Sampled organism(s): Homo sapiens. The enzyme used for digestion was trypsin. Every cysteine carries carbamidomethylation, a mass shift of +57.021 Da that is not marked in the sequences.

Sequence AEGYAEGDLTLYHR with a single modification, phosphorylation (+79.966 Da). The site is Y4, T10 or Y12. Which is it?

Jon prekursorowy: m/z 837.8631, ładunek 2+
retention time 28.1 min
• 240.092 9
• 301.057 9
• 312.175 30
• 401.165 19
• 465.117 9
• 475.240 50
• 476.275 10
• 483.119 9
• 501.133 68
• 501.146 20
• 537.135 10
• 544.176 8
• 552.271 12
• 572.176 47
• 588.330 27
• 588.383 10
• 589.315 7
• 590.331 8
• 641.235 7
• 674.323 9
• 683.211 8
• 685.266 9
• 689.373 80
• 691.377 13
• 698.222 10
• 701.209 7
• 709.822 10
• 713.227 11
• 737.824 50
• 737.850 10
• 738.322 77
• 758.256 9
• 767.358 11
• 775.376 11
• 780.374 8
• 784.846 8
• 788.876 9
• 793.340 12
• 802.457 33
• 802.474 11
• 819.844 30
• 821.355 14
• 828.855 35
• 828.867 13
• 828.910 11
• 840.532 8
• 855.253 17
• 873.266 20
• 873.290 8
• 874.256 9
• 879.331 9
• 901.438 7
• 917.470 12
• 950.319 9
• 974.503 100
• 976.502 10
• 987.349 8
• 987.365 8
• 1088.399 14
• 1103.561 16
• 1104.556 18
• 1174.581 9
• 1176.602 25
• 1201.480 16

The site is Y4: AEGY(ph)AEGDLTLYHR. Agreement with b4 at 501.133, y5 at 689.373 and y8 at 974.503 is found for Y4 but not for T10. The assignment to Y4 agrees with b4 at 501.133, y5 at 689.373 and y8 at 974.503, while the assignment to Y12 does not.

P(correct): 99%
Labelled peaks: 312.175 (y2), 475.240 (y3), 588.330 (y4), 689.373 (y5), 802.457 (y6), 917.470 (y7), 974.503 (y8), 1103.561 (y9), 552.271 (y9 2+), 1174.581 (y10), 737.824 (y12 2+), 501.133 (b4), 572.176 (b5), 701.209 (b6), 873.266 (b8), 793.340 (y13-H2O 2+), 483.119 (b4-H2O), 683.211 (b6-H2O), 855.253 (b8-H2O), 544.176 (a5), 788.876 (precursor-H3PO4 2+), 828.855 (precursor-H2O 2+), 301.057 (internal-GY(ph)), 738.322 (y12 2+ 13C), 1104.556 (y9 13C)